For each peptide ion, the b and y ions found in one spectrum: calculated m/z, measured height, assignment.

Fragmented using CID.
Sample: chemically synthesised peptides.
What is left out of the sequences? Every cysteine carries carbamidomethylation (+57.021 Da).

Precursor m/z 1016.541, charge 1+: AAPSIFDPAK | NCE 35
315.203 <29.0> "y3"
430.230 <11.0> "y4"
440.250 <5.0> "b5"
577.298 <19.0> "y5"
587.319 <6.0> "b6"
690.382 <7.0> "y6"
702.346 <19.0> "b7"
777.414 <4.0> "y7"
799.398 <3.0> "b8"
870.436 <15.0> "b9"
874.467 <100.0> "y8"
945.504 <4.0> "y9"

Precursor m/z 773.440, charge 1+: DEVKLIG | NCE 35
245.077 <4.0> "b2"
344.145 <9.0> "b3"
430.302 <6.0> "y4"
472.240 <16.0> "b4"
529.371 <8.0> "y5"
585.324 <47.0> "b5"
658.413 <3.0> "y6"
698.408 <100.0> "b6"

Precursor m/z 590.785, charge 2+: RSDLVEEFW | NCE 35
205.097 <37.0> "y1"
244.140 <5.0> "b2"
352.166 <30.0> "y2"
359.167 <2.0> "b3"
415.206 <7.0> "b7^2+"
472.251 <6.0> "b4"
481.208 <10.0> "y3"
488.740 <24.0> "b8^2+"
571.320 <28.0> "b5"
610.251 <14.0> "y4"
700.362 <18.0> "b6"
709.319 <3.0> "y5"
829.405 <44.0> "b7"
976.473 <100.0> "b8"

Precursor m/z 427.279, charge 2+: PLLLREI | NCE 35
211.144 <36.0> "b2"
324.228 <14.0> "b3"
361.732 <12.0> "b6^2+"
417.246 <10.0> "y3"
437.312 <1.0> "b4"
530.330 <31.0> "y4"
593.413 <2.0> "b5"
643.414 <100.0> "y5"
722.456 <3.0> "b6"
756.498 <13.0> "y6"

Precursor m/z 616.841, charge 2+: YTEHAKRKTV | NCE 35
265.118 <9.0> "b2"
347.229 <15.0> "y3"
351.735 <4.0> "y6^2+"
394.161 <5.0> "b3"
420.264 <54.0> "y7^2+"
443.730 <2.0> "b7^2+"
484.785 <63.0> "y8^2+"
503.330 <32.0> "y4"
507.778 <100.0> "b8^2+"
531.220 <13.0> "b4"
535.309 <28.0> "y9^2+"
558.301 <71.0> "b9^2+"
602.257 <24.0> "b5"
631.425 <33.0> "y5"
702.462 <33.0> "y6"
730.352 <8.0> "b6"
839.521 <41.0> "y7"
886.453 <16.0> "b7"
968.564 <9.0> "y8"

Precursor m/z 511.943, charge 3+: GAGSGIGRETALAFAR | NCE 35
175.119 <2.0> "y1"
186.087 <2.0> "b3"
246.156 <7.0> "y2"
273.119 <7.0> "b4"
289.176 <13.0> "y5^2+"
324.695 <3.0> "y6^2+"
328.677 <1.0> "b8^2+"
330.141 <3.0> "b5"
375.219 <3.0> "y7^2+"
393.224 <77.0> "y3"
443.225 <26.0> "b6"
464.262 <100.0> "y4"
479.241 <51.0> "b11^2+"
500.246 <51.0> "b7"
517.791 <8.0> "y9^2+"
535.783 <87.0> "b12^2+"
546.301 <60.0> "y10^2+"
571.302 <63.0> "b13^2+"
577.346 <61.0> "y5"
602.844 <15.0> "y11^2+"
631.354 <49.0> "y12^2+"
644.836 <14.0> "b14^2+"
648.383 <23.0> "y6"
656.347 <2.0> "b8"
674.870 <19.0> "y13^2+"
680.354 <5.0> "b15^2+"
703.381 <98.0> "y14^2+"
749.430 <3.0> "y7"
785.390 <3.0> "b9"
878.473 <2.0> "y8"
886.438 <3.0> "b10"
957.475 <11.0> "b11"

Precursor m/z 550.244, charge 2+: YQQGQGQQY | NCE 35
182.081 <17.0> "y1"
292.129 <22.0> "b2"
310.140 <24.0> "y2"
420.188 <29.0> "b3"
438.198 <6.0> "y3"
477.209 <17.0> "b4"
495.220 <77.0> "y4"
605.268 <100.0> "b5"
623.278 <7.0> "y5"
662.289 <6.0> "b6"
680.300 <30.0> "y6"
790.348 <27.0> "b7"
808.358 <2.0> "y7"
918.406 <39.0> "b8"